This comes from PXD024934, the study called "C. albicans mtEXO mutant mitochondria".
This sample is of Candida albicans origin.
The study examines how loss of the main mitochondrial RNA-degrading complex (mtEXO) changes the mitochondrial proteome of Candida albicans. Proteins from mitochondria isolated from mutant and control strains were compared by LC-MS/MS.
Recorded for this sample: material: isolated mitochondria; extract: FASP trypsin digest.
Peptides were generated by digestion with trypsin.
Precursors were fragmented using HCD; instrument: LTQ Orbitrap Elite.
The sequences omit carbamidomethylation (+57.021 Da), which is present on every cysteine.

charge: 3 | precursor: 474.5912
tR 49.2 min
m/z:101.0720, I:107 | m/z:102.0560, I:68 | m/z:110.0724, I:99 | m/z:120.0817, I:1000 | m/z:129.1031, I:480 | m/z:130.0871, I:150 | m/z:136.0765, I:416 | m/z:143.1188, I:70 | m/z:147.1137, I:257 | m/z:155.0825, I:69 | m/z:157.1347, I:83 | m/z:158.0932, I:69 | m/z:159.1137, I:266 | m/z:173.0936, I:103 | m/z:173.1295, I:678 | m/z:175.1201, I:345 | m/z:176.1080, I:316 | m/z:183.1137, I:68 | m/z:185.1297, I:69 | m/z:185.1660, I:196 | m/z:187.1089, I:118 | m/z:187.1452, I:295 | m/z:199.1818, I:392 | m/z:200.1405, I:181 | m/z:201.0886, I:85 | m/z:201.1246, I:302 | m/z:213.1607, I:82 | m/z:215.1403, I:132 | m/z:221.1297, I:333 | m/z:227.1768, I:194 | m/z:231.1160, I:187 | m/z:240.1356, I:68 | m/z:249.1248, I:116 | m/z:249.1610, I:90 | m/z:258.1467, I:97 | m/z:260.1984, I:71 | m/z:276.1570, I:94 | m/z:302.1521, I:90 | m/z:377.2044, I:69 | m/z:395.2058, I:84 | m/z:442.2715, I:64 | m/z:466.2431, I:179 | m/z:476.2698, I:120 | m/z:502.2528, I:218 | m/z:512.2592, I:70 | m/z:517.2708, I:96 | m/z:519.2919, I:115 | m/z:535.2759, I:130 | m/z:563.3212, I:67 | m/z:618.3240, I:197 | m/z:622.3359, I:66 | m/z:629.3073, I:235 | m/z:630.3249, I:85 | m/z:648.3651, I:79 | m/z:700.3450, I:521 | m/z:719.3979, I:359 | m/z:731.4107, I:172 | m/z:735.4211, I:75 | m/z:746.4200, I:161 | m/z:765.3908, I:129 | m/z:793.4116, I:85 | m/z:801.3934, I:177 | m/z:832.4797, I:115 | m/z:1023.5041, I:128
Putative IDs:
- VSIVTEYKPEEK, 0.99
Theoretical neutral mass: 1420.7450 Da
Precursor error: +4.8 ppm
Bonds covered: 6 of 11
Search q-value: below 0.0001
Organism: Candida albicans
Order not shown by the fragments: V1-S2, I3-V4, T5-E6, Y7-K8, P9-E10
Marked peaks:
* 102.0560 = immonium E
* 129.1031 = y1-H2O
* 130.0871 = y1-NH3
* 136.0765 = immonium Y
* 147.1137 = y1
* 159.1137 = a2
* 187.1089 = b2
* 258.1467 = y2-H2O
* 276.1570 = y2
* 502.2528 = y4
* 512.2592 = y8(2+)
* 793.4116 = y6
* 1023.5041 = y8
Another precursor seems to contribute: FTAYAGYR (2+, m/z 474.73): y1 175.1201, b2 249.1248, y3 395.2058, y4 466.2431, y5 629.3073, y6 700.3450, y7 801.3934